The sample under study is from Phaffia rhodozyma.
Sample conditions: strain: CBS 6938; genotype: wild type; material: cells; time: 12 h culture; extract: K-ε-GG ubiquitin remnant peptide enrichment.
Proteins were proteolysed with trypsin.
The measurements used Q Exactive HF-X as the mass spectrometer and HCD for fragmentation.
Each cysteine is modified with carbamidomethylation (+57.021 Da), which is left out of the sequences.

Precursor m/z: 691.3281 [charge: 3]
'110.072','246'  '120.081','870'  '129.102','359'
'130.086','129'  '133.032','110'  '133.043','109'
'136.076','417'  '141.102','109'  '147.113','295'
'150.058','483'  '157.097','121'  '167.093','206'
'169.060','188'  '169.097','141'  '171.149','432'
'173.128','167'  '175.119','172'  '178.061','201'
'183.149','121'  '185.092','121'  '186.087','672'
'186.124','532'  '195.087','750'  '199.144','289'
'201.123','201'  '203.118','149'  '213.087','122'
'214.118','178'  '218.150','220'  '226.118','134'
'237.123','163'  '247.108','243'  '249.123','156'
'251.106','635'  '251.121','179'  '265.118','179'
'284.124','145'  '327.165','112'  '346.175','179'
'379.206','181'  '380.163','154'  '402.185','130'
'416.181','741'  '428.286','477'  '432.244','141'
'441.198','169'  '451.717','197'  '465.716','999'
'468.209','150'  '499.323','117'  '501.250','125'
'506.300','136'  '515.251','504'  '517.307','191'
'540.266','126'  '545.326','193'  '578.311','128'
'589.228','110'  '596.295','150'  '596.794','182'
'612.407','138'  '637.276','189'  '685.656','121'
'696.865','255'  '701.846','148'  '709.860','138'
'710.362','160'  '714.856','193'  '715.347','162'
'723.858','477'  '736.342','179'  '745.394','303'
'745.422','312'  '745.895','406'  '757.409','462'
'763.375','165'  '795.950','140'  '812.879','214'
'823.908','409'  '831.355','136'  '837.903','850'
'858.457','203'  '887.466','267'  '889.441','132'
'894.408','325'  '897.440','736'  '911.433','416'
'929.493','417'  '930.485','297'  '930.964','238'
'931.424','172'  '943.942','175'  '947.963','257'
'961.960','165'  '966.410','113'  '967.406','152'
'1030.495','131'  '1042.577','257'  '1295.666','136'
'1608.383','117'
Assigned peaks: {"y1 +M": 150.058, "y2 +T": 251.106, "b6++": 346.175, "b10++": 596.295, "b13++ +PGT": 723.858, "b15++ +PM": 837.903, "b16++ +F": 911.433, "b17++ +T": 961.960, "y3-H2O": 380.163, "b13-H2O++": 714.856, "b13-NH3++": 715.347, "b14-H2O++": 763.375, "p-NH3+++": 685.656, "imm F": 120.081, "imm Y": 136.076, "b10++ iso1": 596.794}
First choice: RGQVYSSEQRPGTPMFTM (leaning)
Measured neutral mass: 2070.962 Da